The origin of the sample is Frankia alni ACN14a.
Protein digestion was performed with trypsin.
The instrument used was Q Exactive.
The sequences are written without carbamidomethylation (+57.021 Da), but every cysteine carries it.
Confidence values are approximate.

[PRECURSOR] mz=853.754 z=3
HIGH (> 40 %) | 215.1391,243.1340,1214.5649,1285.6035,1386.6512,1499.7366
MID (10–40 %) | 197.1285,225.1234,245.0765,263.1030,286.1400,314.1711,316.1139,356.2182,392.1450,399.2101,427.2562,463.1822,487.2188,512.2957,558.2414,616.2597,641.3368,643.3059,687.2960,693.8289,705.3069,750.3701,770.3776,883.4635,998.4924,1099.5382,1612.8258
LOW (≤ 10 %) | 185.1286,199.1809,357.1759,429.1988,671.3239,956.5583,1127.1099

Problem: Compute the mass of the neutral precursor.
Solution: Evaluating 3 × (m/z − 1.00728) gives 2558.240 Da.

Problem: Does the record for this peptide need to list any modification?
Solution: No, nothing to report.

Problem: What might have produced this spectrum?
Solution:
* ELFDEALEILTADTDIEEISHR | 99%

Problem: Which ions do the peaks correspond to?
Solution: 185.1286: int(AL), 215.1391: a2, 225.1234: b2-H2O, 243.1340: b2, 245.0765: int(DE), 263.1030: int(FD), 314.1711: int(EAL), 316.1139: int(DEA), 356.2182: int(LEI), 392.1450: int(FDE), 399.2101: y3, 427.2562: int(ALEI), 429.1988: int(DEAL), 463.1822: int(FDEA), 487.2188: b4-H2O, 512.2957: y4, 616.2597: b5-H2O, 641.3368: y5, 643.3059: y11++, 687.2960: b6-H2O, 693.8289: y12++, 705.3069: b6, 750.3701: y13++, 770.3776: y6, 883.4635: y7, 998.4924: y8, 1099.5382: y9, 1214.5649: y10, 1285.6035: y11, 1386.6512: y12, 1499.7366: y13, 1612.8258: y14

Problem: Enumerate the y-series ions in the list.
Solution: y3, y4, y5, y6, y7, y8, y9, y10, y11, y12, y13 and y14.

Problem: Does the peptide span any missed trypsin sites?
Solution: Count: 0.